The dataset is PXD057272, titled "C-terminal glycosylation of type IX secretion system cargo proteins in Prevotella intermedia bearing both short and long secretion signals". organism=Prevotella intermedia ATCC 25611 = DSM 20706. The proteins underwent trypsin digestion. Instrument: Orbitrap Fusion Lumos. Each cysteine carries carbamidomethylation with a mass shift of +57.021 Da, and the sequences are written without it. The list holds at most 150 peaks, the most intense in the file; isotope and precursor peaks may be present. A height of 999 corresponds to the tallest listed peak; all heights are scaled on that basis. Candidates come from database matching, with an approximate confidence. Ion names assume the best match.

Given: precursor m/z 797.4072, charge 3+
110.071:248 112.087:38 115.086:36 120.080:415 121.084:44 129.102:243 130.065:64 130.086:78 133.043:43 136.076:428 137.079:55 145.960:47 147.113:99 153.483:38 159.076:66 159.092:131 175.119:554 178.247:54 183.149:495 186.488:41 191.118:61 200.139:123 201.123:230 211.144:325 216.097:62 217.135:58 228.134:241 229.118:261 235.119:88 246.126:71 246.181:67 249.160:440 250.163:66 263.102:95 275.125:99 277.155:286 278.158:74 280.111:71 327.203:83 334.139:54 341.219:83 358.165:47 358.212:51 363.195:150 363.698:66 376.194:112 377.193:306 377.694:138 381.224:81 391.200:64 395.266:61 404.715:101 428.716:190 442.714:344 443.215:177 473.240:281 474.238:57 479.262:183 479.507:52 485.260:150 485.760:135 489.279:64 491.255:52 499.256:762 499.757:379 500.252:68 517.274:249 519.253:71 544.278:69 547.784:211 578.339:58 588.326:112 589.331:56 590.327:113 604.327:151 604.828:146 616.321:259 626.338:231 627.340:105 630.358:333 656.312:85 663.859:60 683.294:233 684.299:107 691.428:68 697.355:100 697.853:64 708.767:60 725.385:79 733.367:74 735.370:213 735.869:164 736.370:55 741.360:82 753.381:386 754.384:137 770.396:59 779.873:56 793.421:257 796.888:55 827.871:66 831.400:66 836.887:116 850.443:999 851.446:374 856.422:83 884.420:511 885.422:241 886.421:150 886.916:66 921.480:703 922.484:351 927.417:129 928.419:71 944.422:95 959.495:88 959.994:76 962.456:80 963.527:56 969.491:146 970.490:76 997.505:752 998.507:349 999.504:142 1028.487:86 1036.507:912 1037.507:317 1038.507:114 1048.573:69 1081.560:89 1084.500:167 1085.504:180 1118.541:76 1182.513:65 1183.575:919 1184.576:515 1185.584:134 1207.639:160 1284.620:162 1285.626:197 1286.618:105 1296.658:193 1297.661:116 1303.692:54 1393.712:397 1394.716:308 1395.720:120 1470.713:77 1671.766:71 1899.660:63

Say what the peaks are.
175.12 is y1 +R, 517.27 is y4 +NID, 630.36 is y5 +I, 793.42 is y6 +Y, 850.44 is y7 +G, 921.48 is y8 +A, 1036.51 is y9 +D, 1183.58 is y10 +F, 1296.66 is y11 +L, 1393.71 is y12 +P, 697.36 is y12^2, 1081.56 is y18^2, 229.12 is b2 +DL, 479.26 is b4 +LH, 616.32 is b5 +H, 753.38 is b6 +H, 377.19 is b6^2, 884.42 is b7 +M, 442.71 is b7^2, 997.51 is b8 +L, 499.26 is b8^2, 547.78 is b9^2 +P, 1207.64 is b10 +L, 604.33 is b10^2, 735.37 is b12^2 +FD, 500.25 is y4-17, 201.12 is a2, 588.33 is a5, 725.39 is a6, 856.42 is a7, 183.15 is int. LP-28, 200.14 is int. IN-28, 211.14 is int. LP, 228.13 is int. IN, 249.16 is int. YI-28, 263.10 is int. FD, 275.13 is int. HH, 277.16 is int. YI, 334.14 is int. FDA, 341.22 is int. INI, 358.21 is int. PLF, 391.20 is int. YIN, 473.24 is int. PLFD, 519.25 is int. HHML, 544.28 is int. PLFDA, 110.07 is imm(H), 112.09 is imm(R-17), 120.08 is imm(F), 136.08 is imm(Y), 121.08 is imm(F) iso1, 137.08 is imm(Y) iso1, 250.16 is int. YI-28 iso1, 278.16 is int. YI iso1, 377.69 is b6^2 iso1, 443.22 is b7^2 iso1, 499.76 is b8^2 iso1, 589.33 is a5 iso1, 604.83 is b10^2 iso1, 697.85 is y12^2 iso1, 735.87 is b12^2 iso1, 736.37 is b12^2 iso2, 754.38 is b6 iso1, 851.45 is y7 iso1, 885.42 is b7 iso1, 886.42 is b7 iso2, 922.48 is y8 iso1, 998.51 is b8 iso1, 999.50 is b8 iso2, 1037.51 is y9 iso1, 1038.51 is y9 iso2, 1184.58 is y10 iso1, 1185.58 is y10 iso2, 1297.66 is y11 iso1, 1394.72 is y12 iso1, 1395.72 is y12 iso2

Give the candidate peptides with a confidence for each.
DLLHHHMLPLFDAGYINIDR (0.99)

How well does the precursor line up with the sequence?
Calculated m/z: 797.4073; error: -0.1 ppm.

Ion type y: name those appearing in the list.
y1, y4, y5, y6, y7, y8, y9, y10, y11, y12 and y18.

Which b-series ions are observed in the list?
b2, b4, b5, b6, b7, b8, b9, b10 and b12.